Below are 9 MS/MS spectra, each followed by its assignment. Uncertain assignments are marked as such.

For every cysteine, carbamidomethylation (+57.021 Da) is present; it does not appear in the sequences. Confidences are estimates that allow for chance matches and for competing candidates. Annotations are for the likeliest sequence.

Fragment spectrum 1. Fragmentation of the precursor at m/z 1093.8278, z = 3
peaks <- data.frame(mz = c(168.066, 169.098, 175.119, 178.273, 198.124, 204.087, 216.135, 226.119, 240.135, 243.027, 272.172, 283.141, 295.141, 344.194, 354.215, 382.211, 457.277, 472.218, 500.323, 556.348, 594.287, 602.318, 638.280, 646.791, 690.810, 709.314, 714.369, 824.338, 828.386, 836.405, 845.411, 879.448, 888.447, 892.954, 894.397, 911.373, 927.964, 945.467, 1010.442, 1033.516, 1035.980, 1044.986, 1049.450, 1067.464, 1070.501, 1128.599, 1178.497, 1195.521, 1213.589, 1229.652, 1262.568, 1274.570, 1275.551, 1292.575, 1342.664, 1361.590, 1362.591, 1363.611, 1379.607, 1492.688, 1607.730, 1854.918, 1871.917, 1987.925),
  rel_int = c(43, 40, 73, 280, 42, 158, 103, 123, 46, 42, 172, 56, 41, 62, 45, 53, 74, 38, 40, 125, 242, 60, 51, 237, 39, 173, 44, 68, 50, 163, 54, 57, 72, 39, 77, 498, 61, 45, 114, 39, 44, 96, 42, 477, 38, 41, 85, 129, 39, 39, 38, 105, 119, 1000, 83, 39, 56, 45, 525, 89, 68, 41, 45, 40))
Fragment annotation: 175.119 [y1] | 594.287 [y6] | 709.314 [y7] | 824.338 [y8] | 911.373 [y9] | 1010.442 [y10] | 1067.464 [y11] | 1195.521 [y12] | 1292.575 [y13] | 646.791 [y13^2] | 1379.607 [y14] | 1492.688 [y15] | 1607.730 [y16] | 216.135 [b2] | 344.194 [b3] | 457.277 [b4] | 556.348 [b5] | 1128.599 [b10] | 1229.652 [b11] | 894.397 [b15^2] | 1049.450 [y11-18] | 1178.497 [y12-17] | 1274.570 [y13-18] | 1275.551 [y13-17] | 638.280 [y13-17^2] | 1361.590 [y14-18] | 198.124 [b2-18] | 845.411 [b15-98^2] | 945.467 [b17-98^2] | 226.119 [internal PQ] | 283.141 [internal PQG] | 382.211 [internal PQGV] | 472.218 [internal NNKD] | 1362.591 [y14-18 13C] | 1363.611 [y14-18 13C2]
First choice: SKQLVNNKDTTS[Phospho]FEDISPQGVSDDSSTGSR
Match confidence: strong, 90%
Other contenders: SKQLVNNKDTT[Phospho]SFEDISPQGVSDDSSTGSR - very weak, 5%
Calculated monoisotopic mass: 3278.4576 Da | Explained intensity: 72% | Cleavages seen: 18 of 29 | Measured neutral mass: 3278.462 Da | Residues the ladder does not order: S1-K2, N6-T10, S12-E14, S25-S29

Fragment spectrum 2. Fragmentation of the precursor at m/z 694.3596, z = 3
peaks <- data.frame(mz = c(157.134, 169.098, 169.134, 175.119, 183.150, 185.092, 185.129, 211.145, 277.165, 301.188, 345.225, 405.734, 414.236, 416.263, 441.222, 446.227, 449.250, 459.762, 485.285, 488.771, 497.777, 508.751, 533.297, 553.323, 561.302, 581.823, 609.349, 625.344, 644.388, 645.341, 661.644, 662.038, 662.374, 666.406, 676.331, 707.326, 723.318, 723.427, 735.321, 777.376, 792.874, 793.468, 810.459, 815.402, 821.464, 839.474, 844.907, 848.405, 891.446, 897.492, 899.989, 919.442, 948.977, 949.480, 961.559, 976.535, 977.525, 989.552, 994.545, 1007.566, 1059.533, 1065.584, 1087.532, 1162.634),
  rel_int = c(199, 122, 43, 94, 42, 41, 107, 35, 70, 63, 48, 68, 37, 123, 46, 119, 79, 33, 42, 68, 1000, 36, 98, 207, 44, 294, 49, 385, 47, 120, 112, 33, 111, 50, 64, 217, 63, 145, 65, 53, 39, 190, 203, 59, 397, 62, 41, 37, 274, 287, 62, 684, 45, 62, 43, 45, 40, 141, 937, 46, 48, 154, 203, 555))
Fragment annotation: 175.119 [y1] | 345.225 [y3] | 416.263 [y4] | 553.323 [y5] | 277.165 [y5^2] | 666.406 [y6] | 723.427 [y7] | 810.459 [y8] | 405.734 [y8^2] | 897.492 [y9] | 449.250 [y9^2] | 994.545 [y10] | 497.777 [y10^2] | 1065.584 [y11] | 533.297 [y11^2] | 1162.634 [y12] | 581.823 [y12^2] | 948.977 [y19^2] | 185.129 [b2] | 485.285 [b5] | 723.318 [b7] | 919.442 [b9] | 508.751 [b10^2] | 1087.532 [b11] | 976.535 [y10-18] | 977.525 [y10-17] | 488.771 [y10-18^2] | 899.989 [y19-98^2] | 625.344 [b7-98] | 821.464 [b9-98] | 459.762 [b10-98^2] | 989.552 [b11-98] | 157.134 [a2] | 891.446 [a9] | 1059.533 [a11] | 169.098 [internal PA] | 185.092 [internal PS] | 949.480 [y19^2 13C]
First choice: ALSGRAS[Phospho]PVPAPSSGLHAAVR
Match confidence: strong, 95%
Other contenders: nothing close
Calculated monoisotopic mass: 2080.0579 Da | Explained intensity: 81% | Cleavages seen: 14 of 20 | Measured neutral mass: 2080.057 Da | Residues the ladder does not order: A1-L2, S3-R5, A6-S7, P8-V9, A19-V20

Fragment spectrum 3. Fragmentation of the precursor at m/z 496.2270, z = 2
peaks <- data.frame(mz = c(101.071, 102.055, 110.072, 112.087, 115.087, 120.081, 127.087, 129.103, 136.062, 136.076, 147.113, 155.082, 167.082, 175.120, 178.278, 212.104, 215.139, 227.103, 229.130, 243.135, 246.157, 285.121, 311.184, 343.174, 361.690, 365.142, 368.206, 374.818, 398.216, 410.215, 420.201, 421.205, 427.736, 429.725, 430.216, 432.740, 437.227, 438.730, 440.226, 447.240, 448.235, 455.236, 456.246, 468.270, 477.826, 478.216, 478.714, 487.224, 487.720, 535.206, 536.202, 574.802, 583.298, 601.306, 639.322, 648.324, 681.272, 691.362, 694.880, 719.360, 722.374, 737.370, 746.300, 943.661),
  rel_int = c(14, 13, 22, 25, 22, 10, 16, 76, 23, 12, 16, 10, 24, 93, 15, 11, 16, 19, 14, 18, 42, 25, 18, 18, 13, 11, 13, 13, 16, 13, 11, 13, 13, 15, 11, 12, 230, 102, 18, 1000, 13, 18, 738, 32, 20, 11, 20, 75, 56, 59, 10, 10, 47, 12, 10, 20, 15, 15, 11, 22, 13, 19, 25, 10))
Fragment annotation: nothing assigned
First choice: unidentified
Measured neutral mass: 990.439 Da

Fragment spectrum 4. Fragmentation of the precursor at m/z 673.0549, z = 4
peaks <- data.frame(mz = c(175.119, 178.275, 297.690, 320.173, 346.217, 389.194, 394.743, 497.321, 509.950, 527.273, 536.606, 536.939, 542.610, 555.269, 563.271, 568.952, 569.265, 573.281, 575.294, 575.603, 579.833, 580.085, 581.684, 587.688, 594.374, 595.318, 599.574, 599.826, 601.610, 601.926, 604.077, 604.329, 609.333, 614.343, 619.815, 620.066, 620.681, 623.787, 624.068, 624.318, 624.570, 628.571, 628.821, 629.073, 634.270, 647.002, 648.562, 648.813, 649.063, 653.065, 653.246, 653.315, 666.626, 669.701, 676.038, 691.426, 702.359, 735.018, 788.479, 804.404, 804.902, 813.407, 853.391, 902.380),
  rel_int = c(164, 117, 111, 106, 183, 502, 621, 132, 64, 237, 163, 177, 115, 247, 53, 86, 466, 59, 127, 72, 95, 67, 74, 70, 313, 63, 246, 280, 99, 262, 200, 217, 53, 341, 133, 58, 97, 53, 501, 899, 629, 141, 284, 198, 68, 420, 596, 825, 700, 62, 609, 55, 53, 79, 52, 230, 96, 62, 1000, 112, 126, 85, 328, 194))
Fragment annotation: nothing assigned
First choice: unknown
Measured neutral mass: 2688.190 Da

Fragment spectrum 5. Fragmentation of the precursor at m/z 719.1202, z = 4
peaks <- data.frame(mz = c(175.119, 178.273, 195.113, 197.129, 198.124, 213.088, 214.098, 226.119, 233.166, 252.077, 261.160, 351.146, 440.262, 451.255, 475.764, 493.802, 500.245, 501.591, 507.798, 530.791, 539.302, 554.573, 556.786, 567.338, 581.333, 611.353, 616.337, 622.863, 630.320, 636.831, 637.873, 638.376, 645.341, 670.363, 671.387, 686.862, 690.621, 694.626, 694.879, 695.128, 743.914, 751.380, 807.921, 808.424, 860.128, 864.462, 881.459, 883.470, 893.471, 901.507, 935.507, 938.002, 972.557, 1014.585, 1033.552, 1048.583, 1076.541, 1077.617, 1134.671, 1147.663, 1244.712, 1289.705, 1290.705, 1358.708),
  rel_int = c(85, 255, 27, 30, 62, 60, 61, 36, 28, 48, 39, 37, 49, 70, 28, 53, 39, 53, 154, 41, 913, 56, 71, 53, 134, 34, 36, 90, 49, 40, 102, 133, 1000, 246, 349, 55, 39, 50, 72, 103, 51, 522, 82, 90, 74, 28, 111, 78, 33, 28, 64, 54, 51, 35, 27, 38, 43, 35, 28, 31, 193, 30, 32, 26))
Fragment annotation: nothing assigned
First choice: unassigned
Measured neutral mass: 2872.452 Da

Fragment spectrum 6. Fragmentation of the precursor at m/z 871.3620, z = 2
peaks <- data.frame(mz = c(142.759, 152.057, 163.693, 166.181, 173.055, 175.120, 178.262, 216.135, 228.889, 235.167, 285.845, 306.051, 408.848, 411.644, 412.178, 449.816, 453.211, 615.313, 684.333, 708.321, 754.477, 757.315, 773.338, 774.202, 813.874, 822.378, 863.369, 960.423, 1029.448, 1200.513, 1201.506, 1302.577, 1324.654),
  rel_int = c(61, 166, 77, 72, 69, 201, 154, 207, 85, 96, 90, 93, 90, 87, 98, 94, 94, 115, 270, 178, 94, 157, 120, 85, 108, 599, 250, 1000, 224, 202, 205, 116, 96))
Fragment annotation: nothing assigned
First choice: no confident match
Measured neutral mass: 1740.709 Da

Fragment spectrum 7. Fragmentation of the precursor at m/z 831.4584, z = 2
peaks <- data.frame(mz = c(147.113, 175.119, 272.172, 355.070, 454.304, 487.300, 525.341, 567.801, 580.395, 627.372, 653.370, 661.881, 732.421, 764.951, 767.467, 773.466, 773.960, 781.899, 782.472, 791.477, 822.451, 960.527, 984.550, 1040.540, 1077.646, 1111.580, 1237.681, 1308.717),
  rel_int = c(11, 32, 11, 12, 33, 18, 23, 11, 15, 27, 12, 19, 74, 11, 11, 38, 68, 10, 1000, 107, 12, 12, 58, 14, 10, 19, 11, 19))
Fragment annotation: nothing assigned
First choice: unidentified
Measured neutral mass: 1660.902 Da

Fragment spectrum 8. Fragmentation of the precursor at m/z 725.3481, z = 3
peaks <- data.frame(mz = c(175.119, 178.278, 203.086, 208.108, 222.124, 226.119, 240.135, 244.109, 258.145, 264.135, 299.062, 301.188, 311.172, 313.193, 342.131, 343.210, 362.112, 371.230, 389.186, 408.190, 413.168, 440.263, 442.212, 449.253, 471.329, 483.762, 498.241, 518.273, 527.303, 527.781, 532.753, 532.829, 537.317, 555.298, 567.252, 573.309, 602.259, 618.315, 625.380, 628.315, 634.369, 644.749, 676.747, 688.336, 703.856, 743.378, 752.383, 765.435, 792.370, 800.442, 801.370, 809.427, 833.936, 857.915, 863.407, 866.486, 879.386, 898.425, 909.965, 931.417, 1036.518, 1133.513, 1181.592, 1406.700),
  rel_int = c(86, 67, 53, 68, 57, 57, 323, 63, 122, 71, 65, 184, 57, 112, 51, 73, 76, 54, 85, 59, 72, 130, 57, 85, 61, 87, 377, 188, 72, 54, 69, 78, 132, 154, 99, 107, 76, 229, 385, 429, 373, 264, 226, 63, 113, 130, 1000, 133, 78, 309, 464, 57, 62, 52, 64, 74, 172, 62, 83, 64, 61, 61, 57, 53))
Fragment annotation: 625.380 [y5] | 313.193 [y5^2] | 792.370 [y6] | 863.407 [y7] | 801.370 [y14^2] | 857.915 [y15^2] | 258.145 [b2] | 389.186 [b3] | 573.309 [b5] | 765.435 [y7-98] | 866.486 [y8-98] | 1133.513 [y10-17] | 567.252 [y10-17^2] | 1181.592 [y11-98] | 1406.700 [y13-98] | 703.856 [y13-98^2] | 752.383 [y14-98^2] | 909.965 [y17-98^2] | 240.135 [b2-18] | 442.212 [b4-18] | 555.298 [b5-18] | 203.086 [internal MA] | 226.119 [internal PQ] | 362.112 [internal S[Phospho]PP]
First choice: EKMALPPQEDATAS[Phospho]PPRQK
Match confidence: very strong, 99%
Other contenders: nothing close
Calculated monoisotopic mass: 2173.0239 Da | Explained intensity: 44% | Cleavages seen: 7 of 18 | Measured neutral mass: 2173.022 Da | Residues the ladder does not order: E1-K2, P6-T12, P15-K19

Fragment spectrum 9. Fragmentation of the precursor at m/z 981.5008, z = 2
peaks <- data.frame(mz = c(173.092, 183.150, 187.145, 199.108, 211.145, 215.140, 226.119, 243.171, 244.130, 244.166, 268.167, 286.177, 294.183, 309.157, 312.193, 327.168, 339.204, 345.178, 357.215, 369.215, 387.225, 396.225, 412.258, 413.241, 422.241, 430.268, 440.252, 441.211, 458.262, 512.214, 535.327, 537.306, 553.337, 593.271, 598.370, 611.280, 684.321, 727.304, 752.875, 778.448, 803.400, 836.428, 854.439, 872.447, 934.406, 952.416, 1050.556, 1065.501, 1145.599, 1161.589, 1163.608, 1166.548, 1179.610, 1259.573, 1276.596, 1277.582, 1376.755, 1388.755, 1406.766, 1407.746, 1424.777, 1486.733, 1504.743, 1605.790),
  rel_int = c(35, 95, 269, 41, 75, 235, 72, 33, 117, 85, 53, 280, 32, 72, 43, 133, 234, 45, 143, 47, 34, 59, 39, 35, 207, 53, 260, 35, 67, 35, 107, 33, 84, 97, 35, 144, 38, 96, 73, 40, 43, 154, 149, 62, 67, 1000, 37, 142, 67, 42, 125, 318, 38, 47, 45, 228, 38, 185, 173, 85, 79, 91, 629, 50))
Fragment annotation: 244.166 [y2] | 512.214 [y4] | 727.304 [y6] | 952.416 [y8] | 1065.501 [y9] | 1166.548 [y10] | 1504.743 [y13] | 752.875 [y13^2] | 1605.790 [y14] | 803.400 [y14^2] | 215.140 [b2] | 286.177 [b3] | 357.215 [b4] | 458.262 [b5] | 854.439 [y8-98] | 934.406 [y8-18] | 1276.596 [y11-18] | 1277.582 [y11-17] | 1406.766 [y13-98] | 1486.733 [y13-18] | 268.167 [b3-18] | 339.204 [b4-18] | 440.252 [b5-18] | 537.306 [b6-18] | 778.448 [b8-18] | 187.145 [a2] | 430.268 [a5] | 173.092 [internal AT] | 183.150 [internal PI-28] | 199.108 [internal TP] | 211.145 [internal PI] | 226.119 [internal PQ] | 244.130 [internal AAT] | 294.183 [internal TPI-18] | 312.193 [internal TPI] | 441.211 [internal PQSQ] | 553.337 [internal PIQTL] | 1407.746 [y13-98 13C]
First choice: TIAATPIQTLPQSQST[Phospho]PK
Match confidence: weak, 55%
Other contenders: TIAATPIQTLPQSQS[Phospho]TPK - weak, 40%
Measured neutral mass: 1960.987 Da

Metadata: The study covers Saccharomyces cerevisiae and Homo sapiens. The study asks how TORC1 controls dormant ribosomes held by the preservation factor Stm1 under rapamycin or nitrogen starvation, and whether TORC1 phosphorylates Stm1 on re-feeding; the mammalian ortholog SERBP1 is also studied. Instrument = Orbitrap Fusion Lumos.